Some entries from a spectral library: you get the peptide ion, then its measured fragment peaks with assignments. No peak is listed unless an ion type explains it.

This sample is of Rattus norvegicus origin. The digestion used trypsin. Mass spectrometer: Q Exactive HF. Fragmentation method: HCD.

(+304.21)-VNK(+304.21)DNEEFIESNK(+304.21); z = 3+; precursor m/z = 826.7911
1437.778 43 b7
1281.658 92 y8-H2O
1170.630 66 y7
1153.614 44 y7-NH3
1152.617 43 y7-H2O
1065.654 69 b4
1041.589 112 y6
894.520 158 y5
792.928 267 b8(2+)
781.437 391 y4
763.427 129 y4-H2O
719.395 587 b7(2+)
662.379 65 internal-NK(+304.21)D
654.874 214 b6(2+)
652.395 642 y3
590.352 161 b5(2+)
565.362 321 y2
548.336 58 y2-NH3
533.331 339 b4(2+)
518.326 161 b2
475.818 57 b3(2+)
451.320 999 y1
404.283 520 b1
376.288 356 a1
305.214 976 whole tag
120.081 128 imm. F
Conf.: secure, 99%

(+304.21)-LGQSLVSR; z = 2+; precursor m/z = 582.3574
803.497 67 b5
746.416 110 y7
690.410 166 b4
672.401 117 b4-H2O
603.379 106 b3
561.336 54 y5
475.320 69 b2
474.303 56 y4
456.293 51 y4-H2O
418.298 260 b1
390.304 99 a1
386.203 50 internal-GQSL
344.193 42 y3-NH3
305.214 423 whole tag
273.119 63 internal-GQS
262.151 70 y2
255.109 119 internal-GQS-H2O
245.124 107 y2-NH3
175.119 999 y1
158.093 232 y1-NH3
157.109 49 y1-H2O
Conf.: secure, 99%

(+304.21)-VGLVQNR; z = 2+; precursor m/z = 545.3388
801.515 57 b5
686.394 262 y6
673.457 231 b4
669.367 86 y6-NH3
645.462 62 a4
629.373 54 y5
574.388 717 b3
516.290 108 y4
499.262 112 y4-NH3
461.304 482 b2
417.221 139 y3
404.283 267 b1
400.194 215 y3-NH3
398.239 37 internal-GLVQ
376.288 185 a1
342.177 51 internal-VQN
305.214 347 whole tag
289.162 183 y2
272.135 351 y2-NH3
270.181 168 internal-GLV
175.119 999 y1
158.093 358 y1-NH3
157.108 40 y1-H2O
Conf.: secure, 99%

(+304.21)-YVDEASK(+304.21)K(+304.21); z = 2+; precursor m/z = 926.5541
1401.780 46 b7
1384.819 128 y7
1285.765 142 y6
1170.737 236 y5
1152.719 74 y5-H2O
1041.692 212 y4
970.656 257 y3
969.480 101 b6
951.472 45 b6-H2O
941.486 43 a6
883.623 213 y2
882.454 264 b5
854.454 63 a5
811.417 379 b4
783.419 71 a4
720.420 51 internal-EASK(+304.21)
701.396 69 b7(2+)
682.374 583 b3
585.870 93 y5(2+)
576.865 51 y5-H2O(2+)
567.346 261 b2
539.351 86 a2
520.341 69 internal-SK(+304.21)
468.278 999 b1
451.320 609 y1
440.283 523 a1
305.215 811 whole tag
136.076 45 imm. Y
Conf.: secure, 99%

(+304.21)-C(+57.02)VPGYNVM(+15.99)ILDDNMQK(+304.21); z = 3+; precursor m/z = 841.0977
1167.599 33 y7
1094.562 51 b7
1054.514 30 y6
995.494 303 b6
881.452 143 b5
853.456 70 a5
718.388 299 b4
710.418 30 y3
579.380 127 y2
564.314 999 b2
562.353 93 y2-NH3
561.368 35 y2-H2O
536.319 171 a2
531.257 75 internal-PGYNV
465.245 396 b1
451.320 574 y1
437.250 37 a1
432.188 341 internal-PGYN
345.105 25 internal-DDN
318.145 39 internal-PGY
305.215 259 whole tag
136.076 369 imm. Y
Conf.: secure, 99%